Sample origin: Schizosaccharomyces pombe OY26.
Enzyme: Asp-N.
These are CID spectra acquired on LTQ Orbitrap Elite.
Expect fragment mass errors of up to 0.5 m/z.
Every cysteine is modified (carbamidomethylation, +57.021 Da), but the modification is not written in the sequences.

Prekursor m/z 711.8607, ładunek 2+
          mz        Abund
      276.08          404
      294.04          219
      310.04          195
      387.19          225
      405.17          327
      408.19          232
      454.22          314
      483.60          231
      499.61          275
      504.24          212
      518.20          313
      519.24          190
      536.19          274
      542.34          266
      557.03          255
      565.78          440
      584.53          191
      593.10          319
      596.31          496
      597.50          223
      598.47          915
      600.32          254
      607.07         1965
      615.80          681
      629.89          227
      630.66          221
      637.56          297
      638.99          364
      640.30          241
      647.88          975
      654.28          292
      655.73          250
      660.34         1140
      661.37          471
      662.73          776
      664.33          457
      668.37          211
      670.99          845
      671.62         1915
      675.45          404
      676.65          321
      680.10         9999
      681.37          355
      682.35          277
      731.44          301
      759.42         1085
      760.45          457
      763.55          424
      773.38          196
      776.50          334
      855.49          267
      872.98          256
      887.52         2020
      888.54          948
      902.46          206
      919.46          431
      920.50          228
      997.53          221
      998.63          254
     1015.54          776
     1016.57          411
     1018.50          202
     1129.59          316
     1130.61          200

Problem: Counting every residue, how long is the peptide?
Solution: 11 residues long.

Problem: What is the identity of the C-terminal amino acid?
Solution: That is glutamine (Q).

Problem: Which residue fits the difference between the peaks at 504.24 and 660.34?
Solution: The distance between the peaks is 156.10, which fits the residue mass of arginine (R), 156.10.

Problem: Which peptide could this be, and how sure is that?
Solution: [Acetyl]-SFQVRVKQNM[Oxidation]Q 99%

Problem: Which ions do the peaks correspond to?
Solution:
294.04 → y2
408.19 → y3
536.19 → y4
664.33 → y5
919.46 → y7
1018.50 → y8
405.17 → b3
504.24 → b4
660.34 → b5
759.42 → b6
887.52 → b7
1015.54 → b8
276.08 → y2-H2O
518.20 → y4-H2O
902.46 → y7-NH3
387.19 → b3-H2O
997.53 → b8-H2O
998.63 → b8-NH3
731.44 → a6
661.37 → b5 iso1
760.45 → b6 iso1
888.54 → b7 iso1
920.50 → y7 iso1
1016.57 → b8 iso1